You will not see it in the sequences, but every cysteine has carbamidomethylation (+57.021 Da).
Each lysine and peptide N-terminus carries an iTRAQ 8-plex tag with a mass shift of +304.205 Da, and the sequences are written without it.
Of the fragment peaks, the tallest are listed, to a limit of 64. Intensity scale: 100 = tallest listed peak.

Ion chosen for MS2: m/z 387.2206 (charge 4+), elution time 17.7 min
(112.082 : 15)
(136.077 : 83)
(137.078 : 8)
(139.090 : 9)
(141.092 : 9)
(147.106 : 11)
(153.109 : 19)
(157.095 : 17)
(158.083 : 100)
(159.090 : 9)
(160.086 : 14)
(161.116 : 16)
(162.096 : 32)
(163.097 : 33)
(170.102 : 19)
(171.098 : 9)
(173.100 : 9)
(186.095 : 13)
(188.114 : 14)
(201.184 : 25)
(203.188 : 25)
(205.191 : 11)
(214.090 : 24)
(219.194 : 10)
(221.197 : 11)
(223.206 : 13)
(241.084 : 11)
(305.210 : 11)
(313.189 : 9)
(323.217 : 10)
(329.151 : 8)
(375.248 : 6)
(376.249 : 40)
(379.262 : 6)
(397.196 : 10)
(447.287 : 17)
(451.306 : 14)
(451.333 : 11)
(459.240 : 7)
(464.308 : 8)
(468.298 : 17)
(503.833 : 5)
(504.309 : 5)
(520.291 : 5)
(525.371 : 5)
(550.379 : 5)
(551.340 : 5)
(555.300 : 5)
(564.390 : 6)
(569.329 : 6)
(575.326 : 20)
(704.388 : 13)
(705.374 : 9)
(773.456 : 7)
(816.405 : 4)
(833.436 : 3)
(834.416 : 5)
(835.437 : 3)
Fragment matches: 376.249 b1 +A | 447.287 b2 +A | 704.388 b4 +QE | 833.436 b5 +E | 816.405 b5-NH3 | 136.077 Imm-Y | 305.210 whole tag
Best hit: AAQEEYVK
Certainty: 98%
Modified residues: only the fixed ones
Chemical formula: C55[13C]14H112N16[15N]2O21
Error: -8.2 ppm
Explained intensity: 20%
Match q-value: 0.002
Protein's organism: Felis catus

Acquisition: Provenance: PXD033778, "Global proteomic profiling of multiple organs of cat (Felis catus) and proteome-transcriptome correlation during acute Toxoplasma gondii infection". The sample is from Felis catus. Sample details: time: 7 days post-infection. Peptides were produced with trypsin as the protease. The experiment used TripleTOF 5600 as its mass spectrometer.